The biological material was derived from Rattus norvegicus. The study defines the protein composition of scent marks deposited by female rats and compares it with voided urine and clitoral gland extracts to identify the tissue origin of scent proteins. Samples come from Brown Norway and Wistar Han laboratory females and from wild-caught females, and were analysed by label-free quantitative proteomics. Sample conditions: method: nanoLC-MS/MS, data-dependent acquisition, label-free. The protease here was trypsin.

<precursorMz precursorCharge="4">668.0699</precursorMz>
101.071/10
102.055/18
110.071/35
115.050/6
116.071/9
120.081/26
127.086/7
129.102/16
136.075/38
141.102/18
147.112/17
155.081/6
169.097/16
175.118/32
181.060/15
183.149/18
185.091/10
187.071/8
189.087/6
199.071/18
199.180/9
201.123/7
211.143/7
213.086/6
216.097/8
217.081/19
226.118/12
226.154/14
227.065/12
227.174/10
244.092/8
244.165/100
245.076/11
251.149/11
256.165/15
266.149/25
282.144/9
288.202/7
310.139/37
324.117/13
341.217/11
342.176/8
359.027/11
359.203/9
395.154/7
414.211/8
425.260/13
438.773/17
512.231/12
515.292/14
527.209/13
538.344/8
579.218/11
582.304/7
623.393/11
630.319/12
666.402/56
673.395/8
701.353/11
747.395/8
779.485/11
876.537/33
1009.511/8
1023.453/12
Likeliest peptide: EDPAYLHYYDPAGGEDPLGAIHLR
Est. probability: 90%
Calculated mass: 2668.2558 Da; Precursor error: -2.0 ppm; Bonds covered: 8 of 23; Source protein: Pleckstrin (Plek, Q4KM33); Location: 270-293; Species: Rattus norvegicus; Observed mass: 2668.250 Da; Order not fixed by the main ion series: E1-D2, P3-D16, G19-A20
Identified fragments:
666.402 y6
136.075 imm(Y)
110.071 imm(H)
876.537 y8
175.118 y1
217.081 a2
102.055 a1
438.773 y8^2
324.117 b3-H2O
527.209 int(PAGGED)
425.260 y3
226.118 int(PAG)
227.065 b2-H2O
779.485 y7
245.076 b2
579.218 int(HYYD)
244.092 int(GGE)
538.344 y4
414.211 int(YLH)
582.304 int(PAYLH)
288.202 y2
395.154 b4-H2O